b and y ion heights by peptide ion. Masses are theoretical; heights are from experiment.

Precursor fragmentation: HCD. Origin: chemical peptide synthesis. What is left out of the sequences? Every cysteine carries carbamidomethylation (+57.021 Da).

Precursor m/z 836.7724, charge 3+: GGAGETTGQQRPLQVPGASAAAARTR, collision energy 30
-----
(175.119,16) <y1>
(186.087,3) <b3>
(243.109,4) <b4>
(276.167,3) <y2>
(287.675,3) <y5++>
(372.151,12) <b5>
(402.228,3) <y8++>
(473.199,4) <b6>
(503.305,3) <y4>
(514.783,100) <y11++>
(522.247,4) <b11++>
(564.318,22) <y12++>
(574.247,3) <b7>
(574.342,4) <y5>
(628.347,4) <y13++>
(645.379,4) <y6>
(691.345,29) <b14++>
(716.416,3) <y7>
(733.415,32) <y15++>
(740.879,26) <b15++>
(803.448,22) <y8>
(811.466,7) <y16++>
(875.495,10) <y17++>
(896.950,10) <b19++>
(931.507,14) <y10>
(939.524,4) <y18++>
(968.035,23) <y19++>
(1018.559,16) <y20++>
(1028.560,67) <y11>
(1043.486,16) <b11>
(1069.083,20) <y21++>
(1117.075,7) <b24++>
(1127.628,4) <y12>
(1167.599,4) <b25++>
(1253.623,4) <b13>
(1480.750,20) <b15>
-----

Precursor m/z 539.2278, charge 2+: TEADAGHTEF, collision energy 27
-----
(166.086,10) <y1>
(231.098,84) <b2>
(302.135,9) <b3>
(396.177,1) <y3>
(417.162,5) <b4>
(424.183,3) <y8++>
(456.688,4) <b9++>
(488.704,1) <y9++>
(533.235,4) <y4>
(590.257,9) <y5>
(661.294,18) <y6>
(682.279,16) <b7>
(776.321,24) <y7>
(783.327,2) <b8>
(847.358,100) <y8>
(912.369,6) <b9>
(976.401,7) <y9>
-----

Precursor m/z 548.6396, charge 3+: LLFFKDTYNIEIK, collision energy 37
-----
(147.113,70) <y1>
(227.175,54) <b2>
(260.197,68) <y2>
(374.244,4) <b3>
(389.239,30) <y3>
(502.324,23) <y4>
(562.303,38) <y9++>
(616.366,31) <y5>
(635.838,18) <y10++>
(709.372,14) <y11++>
(765.914,4) <y12++>
(779.430,23) <y6>
(880.477,36) <y7>
(995.504,100) <y8>
(1123.599,52) <y9>
(1270.668,8) <y10>
-----

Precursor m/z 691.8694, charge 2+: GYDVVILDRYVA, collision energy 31
-----
(189.123,9) <y2>
(221.092,20) <b2>
(336.119,100) <b3>
(435.187,49) <b4>
(508.288,15) <y4>
(534.256,20) <b5>
(623.315,32) <y5>
(647.340,10) <b6>
(663.359,24) <y11++>
(736.399,56) <y6>
(760.424,11) <b7>
(849.483,100) <y7>
(948.551,85) <y8>
(1031.552,19) <b9>
(1047.620,11) <y9>
(1162.647,13) <y10>
(1194.615,24) <b10>
-----

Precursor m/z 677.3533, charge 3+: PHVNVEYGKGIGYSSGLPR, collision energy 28
-----
(175.119,6) <y1>
(235.119,74) <b2>
(272.172,12) <y2>
(334.187,13) <b3>
(442.277,5) <y4>
(448.230,6) <b4>
(529.309,9) <y5>
(541.275,18) <b10++>
(547.299,10) <b5>
(567.817,7) <y11++>
(596.328,9) <y12++>
(597.817,9) <b11++>
(616.341,22) <y6>
(676.341,13) <b6>
(677.859,100) <y13++>
(742.381,17) <y14++>
(779.405,17) <y7>
(791.915,9) <y15++>
(794.891,3) <b15++>
(836.426,61) <y8>
(839.405,9) <b7>
(848.936,43) <y16++>
(896.426,10) <b8>
(898.471,62) <y17++>
(949.510,9) <y9>
(967.000,9) <y18++>
(1006.532,35) <y10>
(1024.521,3) <b9>
(1081.542,4) <b10>
(1191.648,6) <y12>
(1354.711,4) <y13>
-----

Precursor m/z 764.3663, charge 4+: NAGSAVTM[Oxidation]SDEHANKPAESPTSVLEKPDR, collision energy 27
-----
(175.119,16) <y1>
(186.087,72) <b2>
(243.109,12) <b3>
(330.141,16) <b4>
(387.199,9) <y3>
(401.178,9) <b5>
(472.264,3) <y8++>
(500.246,9) <b6>
(509.267,3) <y14+++>
(515.294,9) <y4>
(571.314,6) <y10++>
(614.830,6) <y11++>
(644.336,12) <y5>
(659.345,6) <y18+++>
(702.359,6) <y19+++>
(757.420,9) <y6>
(763.396,47) <y14++>
(769.712,19) <y21+++>
(818.724,25) <y22+++>
(827.444,3) <y15++>
(847.391,19) <b25+++>
(852.406,100) <y23+++>
(885.429,56) <y24+++>
(909.108,47) <y25+++>
(919.984,6) <y17++>
(938.119,31) <y26+++>
(957.126,88) <y27+++>
(988.513,6) <y18++>
(1141.621,9) <y10>
(1227.582,3) <y22++>
-----

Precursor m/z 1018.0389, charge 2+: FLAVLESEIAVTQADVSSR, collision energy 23
-----
(175.119,4) <y1>
(261.160,2) <b2>
(262.151,7) <y2>
(332.197,11) <b3>
(349.183,38) <y3>
(431.265,17) <b4>
(448.251,10) <y4>
(544.349,13) <b5>
(563.278,18) <y5>
(634.315,23) <y6>
(673.392,19) <b6>
(760.424,8) <b7>
(762.374,29) <y7>
(852.444,2) <y16++>
(863.422,100) <y8>
(889.467,28) <b8>
(962.490,59) <y9>
(1002.551,43) <b9>
(1033.527,78) <y10>
(1073.588,36) <b10>
(1146.611,33) <y11>
(1172.656,36) <b11>
(1273.704,10) <b12>
(1275.654,12) <y12>
(1362.686,17) <y13>
(1472.800,4) <b14>
(1491.729,12) <y14>
(1587.826,2) <b15>
(1604.813,6) <y15>
(1686.895,2) <b16>
-----

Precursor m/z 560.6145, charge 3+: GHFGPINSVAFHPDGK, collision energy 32
-----
(147.113,9) <y1>
(195.088,97) <b2>
(204.134,51) <y2>
(248.619,8) <b5++>
(277.140,5) <y5++>
(305.161,5) <b6++>
(319.161,9) <y3>
(342.156,34) <b3>
(350.674,5) <y6++>
(362.182,9) <b7++>
(386.193,11) <y7++>
(399.178,25) <b4>
(405.698,17) <b8++>
(416.214,100) <y4>
(435.727,4) <y8++>
(455.233,5) <b9++>
(479.243,5) <y9++>
(490.751,2) <b10++>
(496.230,12) <b5>
(536.265,6) <y10++>
(553.273,27) <y5>
(609.314,40) <b6>
(632.815,7) <b12++>
(641.333,12) <y12++>
(669.844,12) <y13++>
(700.341,34) <y6>
(723.357,23) <b7>
(738.855,9) <b14++>
(743.378,12) <y14++>
(767.365,1) <b15++>
(771.378,99) <y7>
(810.389,30) <b8>
(870.447,20) <y8>
(909.458,5) <b9>
(957.479,23) <y9>
(980.495,7) <b10>
(1071.522,21) <y10>
(1127.563,6) <b11>
(1184.606,2) <y11>
-----

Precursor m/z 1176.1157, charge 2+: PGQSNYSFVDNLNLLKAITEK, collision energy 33
-----
(147.113,17) <y1>
(155.081,6) <b2>
(276.155,6) <y2>
(283.140,94) <b3>
(370.172,31) <b4>
(377.203,100) <y3>
(484.215,43) <b5>
(490.287,66) <y4>
(561.324,99) <y5>
(647.278,63) <b6>
(689.419,79) <y6>
(734.310,26) <b7>
(802.503,51) <y7>
(881.379,30) <b8>
(915.587,18) <y8>
(931.476,41) <b17++>
(980.447,38) <b9>
(988.018,15) <b18++>
(1029.630,28) <y9>
(1035.049,9) <y18++>
(1095.474,69) <b10>
(1127.589,9) <y20++>
(1142.714,5) <y10>
(1256.757,48) <y11>
(1322.601,15) <b12>
(1371.784,48) <y12>
(1436.644,8) <b13>
(1470.853,21) <y13>
(1617.921,7) <y14>
(1704.953,30) <y15>
-----

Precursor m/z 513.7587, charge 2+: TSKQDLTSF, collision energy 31
-----
(166.086,100) <y1>
(189.087,23) <b2>
(253.118,86) <y2>
(280.637,2) <b5++>
(317.182,3) <b3>
(354.166,4) <y3>
(387.703,4) <b7++>
(445.241,10) <b4>
(560.267,26) <b5>
(673.352,30) <b6>
(774.399,13) <b7>
(838.430,10) <y7>
(861.431,4) <b8>
(925.463,6) <y8>
-----